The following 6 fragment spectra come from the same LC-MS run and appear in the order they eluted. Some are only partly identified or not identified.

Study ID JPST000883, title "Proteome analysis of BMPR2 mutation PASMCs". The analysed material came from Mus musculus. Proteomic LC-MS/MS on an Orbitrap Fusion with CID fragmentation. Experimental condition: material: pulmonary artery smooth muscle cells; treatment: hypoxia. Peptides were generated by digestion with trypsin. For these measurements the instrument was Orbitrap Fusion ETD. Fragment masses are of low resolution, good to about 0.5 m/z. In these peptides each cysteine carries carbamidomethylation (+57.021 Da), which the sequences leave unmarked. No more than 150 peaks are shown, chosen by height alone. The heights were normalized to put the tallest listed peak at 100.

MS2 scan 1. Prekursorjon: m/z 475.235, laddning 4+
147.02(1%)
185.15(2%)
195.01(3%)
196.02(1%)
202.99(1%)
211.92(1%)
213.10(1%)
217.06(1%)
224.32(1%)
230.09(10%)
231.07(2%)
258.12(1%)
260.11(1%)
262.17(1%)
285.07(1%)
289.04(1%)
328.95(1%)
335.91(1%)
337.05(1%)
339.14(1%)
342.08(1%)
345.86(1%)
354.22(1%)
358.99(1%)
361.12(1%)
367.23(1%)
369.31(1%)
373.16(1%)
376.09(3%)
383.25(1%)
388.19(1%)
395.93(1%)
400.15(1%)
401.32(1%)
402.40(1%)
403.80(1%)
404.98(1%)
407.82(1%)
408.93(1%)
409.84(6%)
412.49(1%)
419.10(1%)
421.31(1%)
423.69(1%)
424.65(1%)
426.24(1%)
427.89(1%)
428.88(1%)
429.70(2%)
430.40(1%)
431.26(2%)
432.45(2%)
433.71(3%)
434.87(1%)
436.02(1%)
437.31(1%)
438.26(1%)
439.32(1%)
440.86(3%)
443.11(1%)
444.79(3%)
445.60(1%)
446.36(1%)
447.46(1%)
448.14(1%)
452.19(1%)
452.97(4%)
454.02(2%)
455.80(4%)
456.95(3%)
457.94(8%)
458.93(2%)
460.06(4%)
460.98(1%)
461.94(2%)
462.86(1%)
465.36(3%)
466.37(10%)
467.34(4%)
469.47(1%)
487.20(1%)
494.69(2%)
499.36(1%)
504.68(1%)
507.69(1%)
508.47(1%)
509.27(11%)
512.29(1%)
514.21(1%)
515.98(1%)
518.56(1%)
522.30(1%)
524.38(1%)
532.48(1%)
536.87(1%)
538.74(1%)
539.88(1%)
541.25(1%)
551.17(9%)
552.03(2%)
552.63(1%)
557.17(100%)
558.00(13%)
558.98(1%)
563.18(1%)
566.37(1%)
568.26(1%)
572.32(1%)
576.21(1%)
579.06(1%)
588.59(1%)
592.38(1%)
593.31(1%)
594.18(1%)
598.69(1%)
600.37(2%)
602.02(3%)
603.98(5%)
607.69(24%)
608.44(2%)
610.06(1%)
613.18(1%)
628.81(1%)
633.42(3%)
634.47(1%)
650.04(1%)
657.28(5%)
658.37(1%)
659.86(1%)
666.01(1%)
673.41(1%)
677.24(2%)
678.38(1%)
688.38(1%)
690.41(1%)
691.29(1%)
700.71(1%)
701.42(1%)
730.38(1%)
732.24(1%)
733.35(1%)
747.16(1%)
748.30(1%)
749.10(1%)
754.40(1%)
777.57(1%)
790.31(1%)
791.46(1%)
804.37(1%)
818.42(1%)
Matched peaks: 466.37 = b12 2+; 455.80 = y10 2+; 376.09 = y4
Proposed peptide: GGSLLAGGGGFGGGSLYGGGGSR (0.60)
Observed mass: 1896.911 Da

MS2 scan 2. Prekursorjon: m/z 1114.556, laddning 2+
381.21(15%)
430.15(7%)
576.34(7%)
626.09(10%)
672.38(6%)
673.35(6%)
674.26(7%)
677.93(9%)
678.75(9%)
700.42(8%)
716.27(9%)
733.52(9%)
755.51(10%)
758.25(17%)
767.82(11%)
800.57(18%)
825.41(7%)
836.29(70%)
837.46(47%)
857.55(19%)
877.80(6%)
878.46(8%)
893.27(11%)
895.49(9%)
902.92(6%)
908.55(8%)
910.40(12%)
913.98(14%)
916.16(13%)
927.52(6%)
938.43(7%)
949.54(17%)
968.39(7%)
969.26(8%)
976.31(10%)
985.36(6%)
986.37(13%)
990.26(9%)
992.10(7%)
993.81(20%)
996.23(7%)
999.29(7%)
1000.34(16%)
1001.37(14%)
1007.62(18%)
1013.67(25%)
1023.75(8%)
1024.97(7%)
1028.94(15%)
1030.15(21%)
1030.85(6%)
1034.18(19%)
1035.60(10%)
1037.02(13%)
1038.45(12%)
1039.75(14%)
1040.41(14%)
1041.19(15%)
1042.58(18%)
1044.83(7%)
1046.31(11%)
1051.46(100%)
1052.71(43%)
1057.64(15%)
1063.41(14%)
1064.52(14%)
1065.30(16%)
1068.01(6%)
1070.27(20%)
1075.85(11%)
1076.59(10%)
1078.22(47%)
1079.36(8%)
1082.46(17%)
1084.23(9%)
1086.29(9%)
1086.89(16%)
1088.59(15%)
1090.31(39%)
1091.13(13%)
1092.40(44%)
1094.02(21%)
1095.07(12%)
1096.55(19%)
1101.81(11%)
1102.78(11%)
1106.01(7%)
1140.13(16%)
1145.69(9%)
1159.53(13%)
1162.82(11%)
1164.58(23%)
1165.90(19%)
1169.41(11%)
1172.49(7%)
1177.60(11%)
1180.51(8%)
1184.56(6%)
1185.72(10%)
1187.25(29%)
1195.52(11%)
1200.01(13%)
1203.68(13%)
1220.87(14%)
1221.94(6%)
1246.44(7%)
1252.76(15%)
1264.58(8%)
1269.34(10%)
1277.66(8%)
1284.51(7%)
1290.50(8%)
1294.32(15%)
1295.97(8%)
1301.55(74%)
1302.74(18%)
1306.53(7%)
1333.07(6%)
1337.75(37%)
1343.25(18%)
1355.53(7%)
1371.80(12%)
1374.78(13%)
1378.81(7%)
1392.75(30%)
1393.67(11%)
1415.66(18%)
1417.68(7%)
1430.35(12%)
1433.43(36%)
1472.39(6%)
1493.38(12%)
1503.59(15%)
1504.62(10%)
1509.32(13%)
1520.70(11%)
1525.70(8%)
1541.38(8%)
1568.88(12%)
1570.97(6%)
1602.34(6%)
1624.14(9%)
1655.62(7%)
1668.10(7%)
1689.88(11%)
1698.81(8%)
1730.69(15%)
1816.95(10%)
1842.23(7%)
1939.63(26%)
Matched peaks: 1051.46 = y9; 1301.55 = y11; 836.29 = y7; 837.46 = y7 M+1; 1392.75 = b12; 1164.58 = y10; 1302.74 = y11 M+1; 1730.69 = y15; 1503.59 = y13; 1064.52 = b9; 1159.53 = b10-H2O; 1374.78 = b12-H2O; 910.40 = b8-NH3; 1177.60 = b10; 1393.67 = b12 M+1; 1504.62 = y13 M+1; 1264.58 = b11; 1284.51 = y11-NH3; 576.34 = y5; 927.52 = b8
Proposed peptide: LKQQQVSDHISQPYGSEQR (0.99)
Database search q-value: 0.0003; Observed mass: 2227.097 Da

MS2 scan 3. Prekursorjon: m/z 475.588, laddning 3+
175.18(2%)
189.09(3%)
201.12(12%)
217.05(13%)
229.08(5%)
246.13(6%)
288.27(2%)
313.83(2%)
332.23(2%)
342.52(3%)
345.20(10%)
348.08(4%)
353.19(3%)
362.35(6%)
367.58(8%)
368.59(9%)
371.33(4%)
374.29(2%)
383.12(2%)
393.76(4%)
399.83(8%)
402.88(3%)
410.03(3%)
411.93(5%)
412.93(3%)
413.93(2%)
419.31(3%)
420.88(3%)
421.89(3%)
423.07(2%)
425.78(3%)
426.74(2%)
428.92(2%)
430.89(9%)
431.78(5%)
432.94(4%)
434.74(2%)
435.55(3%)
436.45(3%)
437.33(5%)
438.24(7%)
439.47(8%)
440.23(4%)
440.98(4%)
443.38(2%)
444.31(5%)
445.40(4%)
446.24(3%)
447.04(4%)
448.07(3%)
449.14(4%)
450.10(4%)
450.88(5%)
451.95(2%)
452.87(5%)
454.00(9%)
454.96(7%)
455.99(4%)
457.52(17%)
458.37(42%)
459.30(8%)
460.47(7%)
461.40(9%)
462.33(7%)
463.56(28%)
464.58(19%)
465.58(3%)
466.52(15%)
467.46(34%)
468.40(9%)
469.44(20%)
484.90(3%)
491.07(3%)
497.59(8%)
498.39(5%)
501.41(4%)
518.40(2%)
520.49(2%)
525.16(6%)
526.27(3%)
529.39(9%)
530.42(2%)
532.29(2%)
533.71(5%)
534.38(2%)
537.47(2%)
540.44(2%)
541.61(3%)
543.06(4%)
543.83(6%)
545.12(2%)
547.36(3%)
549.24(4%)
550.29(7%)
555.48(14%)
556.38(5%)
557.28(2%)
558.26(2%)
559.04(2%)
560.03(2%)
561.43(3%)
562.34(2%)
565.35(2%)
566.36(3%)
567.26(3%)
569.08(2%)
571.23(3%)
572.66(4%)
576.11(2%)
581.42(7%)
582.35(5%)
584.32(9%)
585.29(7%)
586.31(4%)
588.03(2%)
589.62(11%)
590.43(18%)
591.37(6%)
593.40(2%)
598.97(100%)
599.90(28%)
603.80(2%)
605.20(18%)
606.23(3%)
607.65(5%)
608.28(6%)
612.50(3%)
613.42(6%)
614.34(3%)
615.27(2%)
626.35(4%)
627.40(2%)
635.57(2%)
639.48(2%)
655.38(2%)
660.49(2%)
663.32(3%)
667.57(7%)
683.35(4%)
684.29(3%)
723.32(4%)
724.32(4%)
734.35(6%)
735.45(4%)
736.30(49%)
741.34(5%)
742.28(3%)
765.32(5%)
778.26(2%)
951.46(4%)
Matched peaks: 598.97 = y12 2+; 457.52 = b10 2+; 555.48 = y11 2+; 201.12 = a2; 613.42 = y5; 229.08 = b2; 614.34 = y5 M+1; 571.23 = b6; 175.18 = y1
Proposed peptide: VESAPSLGATLSHR (0.60)
Observed mass: 1423.742 Da

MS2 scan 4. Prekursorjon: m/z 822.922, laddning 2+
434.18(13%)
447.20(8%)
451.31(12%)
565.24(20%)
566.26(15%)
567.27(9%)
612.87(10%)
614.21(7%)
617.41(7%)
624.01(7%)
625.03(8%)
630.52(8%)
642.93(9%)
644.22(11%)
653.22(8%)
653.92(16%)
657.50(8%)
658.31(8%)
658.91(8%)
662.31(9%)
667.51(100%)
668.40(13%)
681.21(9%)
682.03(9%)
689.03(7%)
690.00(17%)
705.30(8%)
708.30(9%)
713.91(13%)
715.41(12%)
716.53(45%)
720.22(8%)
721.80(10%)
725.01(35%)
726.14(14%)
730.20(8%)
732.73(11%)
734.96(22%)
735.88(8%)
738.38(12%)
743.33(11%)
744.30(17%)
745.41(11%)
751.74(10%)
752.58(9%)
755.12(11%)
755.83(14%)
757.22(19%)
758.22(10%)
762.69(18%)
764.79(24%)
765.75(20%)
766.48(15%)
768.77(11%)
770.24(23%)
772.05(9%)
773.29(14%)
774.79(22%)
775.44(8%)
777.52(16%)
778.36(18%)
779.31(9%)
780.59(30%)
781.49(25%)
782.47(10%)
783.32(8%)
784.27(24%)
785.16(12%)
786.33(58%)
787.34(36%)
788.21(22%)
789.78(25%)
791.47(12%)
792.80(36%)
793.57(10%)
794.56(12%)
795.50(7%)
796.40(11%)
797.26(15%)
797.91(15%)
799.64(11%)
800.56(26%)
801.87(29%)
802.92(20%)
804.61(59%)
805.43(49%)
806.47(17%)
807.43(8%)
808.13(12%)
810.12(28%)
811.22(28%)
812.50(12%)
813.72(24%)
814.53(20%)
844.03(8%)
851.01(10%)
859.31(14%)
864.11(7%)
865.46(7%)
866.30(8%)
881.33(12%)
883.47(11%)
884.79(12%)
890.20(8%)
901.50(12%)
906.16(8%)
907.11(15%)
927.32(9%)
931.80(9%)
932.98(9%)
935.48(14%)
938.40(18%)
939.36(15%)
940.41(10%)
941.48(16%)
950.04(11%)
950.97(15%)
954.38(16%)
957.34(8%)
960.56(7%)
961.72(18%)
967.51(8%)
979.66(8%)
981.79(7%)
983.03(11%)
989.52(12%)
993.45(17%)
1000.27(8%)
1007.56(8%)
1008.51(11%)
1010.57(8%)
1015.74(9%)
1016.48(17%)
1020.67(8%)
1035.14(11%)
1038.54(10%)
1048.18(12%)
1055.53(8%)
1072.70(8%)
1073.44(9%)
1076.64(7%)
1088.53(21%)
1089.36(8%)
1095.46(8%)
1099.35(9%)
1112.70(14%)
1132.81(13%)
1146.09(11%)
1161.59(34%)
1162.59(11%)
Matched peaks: 667.51 = y12 2+; 786.33 = y7; 787.34 = y7 M+1; 725.01 = y13 2+; 1016.48 = y9; 744.30 = b7; 859.31 = b8; 901.50 = y8; 1073.44 = y10; 447.20 = a4
Proposed peptide: VPDYPGDDGSVLVRR (0.90)
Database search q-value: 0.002; Observed mass: 1643.829 Da

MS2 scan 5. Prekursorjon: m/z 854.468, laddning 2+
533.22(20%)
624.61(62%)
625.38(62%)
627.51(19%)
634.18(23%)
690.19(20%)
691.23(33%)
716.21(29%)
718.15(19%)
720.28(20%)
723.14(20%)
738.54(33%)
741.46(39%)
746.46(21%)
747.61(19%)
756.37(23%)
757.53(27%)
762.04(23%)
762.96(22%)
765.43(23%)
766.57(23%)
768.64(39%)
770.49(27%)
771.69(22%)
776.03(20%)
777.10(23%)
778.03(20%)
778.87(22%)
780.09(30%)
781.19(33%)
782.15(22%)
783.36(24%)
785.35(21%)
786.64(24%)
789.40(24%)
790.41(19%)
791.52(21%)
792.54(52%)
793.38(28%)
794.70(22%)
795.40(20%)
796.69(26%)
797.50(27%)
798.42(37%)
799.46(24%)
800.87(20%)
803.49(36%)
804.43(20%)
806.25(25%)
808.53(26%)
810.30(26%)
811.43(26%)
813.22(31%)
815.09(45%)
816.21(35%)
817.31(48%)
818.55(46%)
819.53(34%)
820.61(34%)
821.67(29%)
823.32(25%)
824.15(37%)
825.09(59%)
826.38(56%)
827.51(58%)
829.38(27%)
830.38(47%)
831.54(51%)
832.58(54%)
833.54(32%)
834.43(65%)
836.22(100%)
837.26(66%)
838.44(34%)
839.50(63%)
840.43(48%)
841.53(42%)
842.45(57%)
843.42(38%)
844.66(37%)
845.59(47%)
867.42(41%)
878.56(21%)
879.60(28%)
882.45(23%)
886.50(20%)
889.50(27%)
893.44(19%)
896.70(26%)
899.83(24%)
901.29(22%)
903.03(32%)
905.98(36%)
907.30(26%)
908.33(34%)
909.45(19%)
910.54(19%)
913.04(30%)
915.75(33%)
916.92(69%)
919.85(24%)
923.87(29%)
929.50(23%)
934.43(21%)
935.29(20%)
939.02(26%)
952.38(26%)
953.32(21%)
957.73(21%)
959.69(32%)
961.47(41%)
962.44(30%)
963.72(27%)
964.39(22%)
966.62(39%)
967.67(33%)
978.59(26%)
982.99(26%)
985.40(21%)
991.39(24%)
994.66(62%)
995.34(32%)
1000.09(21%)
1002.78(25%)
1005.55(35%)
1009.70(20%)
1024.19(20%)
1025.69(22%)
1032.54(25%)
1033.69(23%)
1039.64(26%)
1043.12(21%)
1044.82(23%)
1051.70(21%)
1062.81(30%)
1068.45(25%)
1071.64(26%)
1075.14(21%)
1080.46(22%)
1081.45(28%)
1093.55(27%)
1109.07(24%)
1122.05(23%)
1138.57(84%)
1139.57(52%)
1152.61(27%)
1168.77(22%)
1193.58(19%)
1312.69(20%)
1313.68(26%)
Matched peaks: 1138.57 = y10; 1139.57 = y10 M+1; 845.59 = precursor-H2O 2+; 867.42 = y7; 741.46 = y13 2+; 966.62 = y8; 738.54 = y6; 1081.45 = y9; 627.51 = b6
Proposed peptide: LLETLGDVEIAELHR (0.90)
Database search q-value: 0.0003; Observed mass: 1706.921 Da

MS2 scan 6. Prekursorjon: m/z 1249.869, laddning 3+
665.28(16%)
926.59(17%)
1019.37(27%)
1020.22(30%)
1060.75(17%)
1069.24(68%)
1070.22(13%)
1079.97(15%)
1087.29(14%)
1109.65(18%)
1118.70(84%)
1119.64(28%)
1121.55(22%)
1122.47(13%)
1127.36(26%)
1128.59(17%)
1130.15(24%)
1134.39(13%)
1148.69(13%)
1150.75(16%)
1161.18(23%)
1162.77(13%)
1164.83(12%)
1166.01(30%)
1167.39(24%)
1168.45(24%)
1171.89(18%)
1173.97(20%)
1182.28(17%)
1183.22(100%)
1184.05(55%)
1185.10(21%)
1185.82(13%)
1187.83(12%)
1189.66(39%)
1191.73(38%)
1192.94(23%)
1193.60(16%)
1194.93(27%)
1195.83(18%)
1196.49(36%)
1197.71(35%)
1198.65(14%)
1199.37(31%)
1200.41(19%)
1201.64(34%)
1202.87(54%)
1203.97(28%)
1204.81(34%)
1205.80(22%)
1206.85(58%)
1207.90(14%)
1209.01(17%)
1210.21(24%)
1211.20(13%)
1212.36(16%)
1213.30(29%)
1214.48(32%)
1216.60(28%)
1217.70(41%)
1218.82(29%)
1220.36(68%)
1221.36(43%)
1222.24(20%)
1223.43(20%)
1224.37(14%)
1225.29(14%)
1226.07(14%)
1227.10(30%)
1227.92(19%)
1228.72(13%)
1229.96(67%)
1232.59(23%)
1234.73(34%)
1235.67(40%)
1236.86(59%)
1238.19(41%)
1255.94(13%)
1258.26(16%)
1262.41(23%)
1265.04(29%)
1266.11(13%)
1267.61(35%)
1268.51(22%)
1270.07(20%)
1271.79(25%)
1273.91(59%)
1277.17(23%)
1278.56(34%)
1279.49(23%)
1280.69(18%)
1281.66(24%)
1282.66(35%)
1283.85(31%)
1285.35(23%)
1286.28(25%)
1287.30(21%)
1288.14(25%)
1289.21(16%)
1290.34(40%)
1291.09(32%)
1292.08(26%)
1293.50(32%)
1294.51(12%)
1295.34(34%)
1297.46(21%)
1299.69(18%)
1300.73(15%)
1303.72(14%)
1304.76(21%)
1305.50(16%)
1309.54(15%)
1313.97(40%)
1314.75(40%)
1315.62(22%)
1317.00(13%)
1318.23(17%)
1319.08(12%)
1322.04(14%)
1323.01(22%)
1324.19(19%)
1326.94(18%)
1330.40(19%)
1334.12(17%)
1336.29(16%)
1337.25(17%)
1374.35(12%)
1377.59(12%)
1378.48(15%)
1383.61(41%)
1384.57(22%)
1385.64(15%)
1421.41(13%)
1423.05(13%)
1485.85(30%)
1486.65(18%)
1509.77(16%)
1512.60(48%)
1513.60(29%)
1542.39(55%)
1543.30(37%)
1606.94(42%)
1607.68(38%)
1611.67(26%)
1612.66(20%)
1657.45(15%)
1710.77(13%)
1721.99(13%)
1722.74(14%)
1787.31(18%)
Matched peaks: 1183.22 = b20 2+; 1118.70 = b19 2+; 1220.36 = y11; 1069.24 = b18 2+; 1542.39 = b26 2+; 1512.60 = y13; 1221.36 = y11 M+1; 1606.94 = b27 2+; 1383.61 = y12; 1313.97 = b22 2+; 1607.68 = b13; 1485.85 = b25 2+; 1513.60 = y13 M+1; 1019.37 = b17 2+; 1611.67 = y14; 1121.55 = y10; 1384.57 = y12 M+1; 1612.66 = y14 M+1; 926.59 = b15 2+; 665.28 = y6; 1657.45 = b28 2+; 1721.99 = b29 2+; 1710.77 = y15; 1122.47 = y10 M+1; 1377.59 = b11
Proposed peptide: ELYDFAQEHLMDDDEGEVVEYVDDLLETEESA (0.90)
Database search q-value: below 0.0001; Observed mass: 3746.585 Da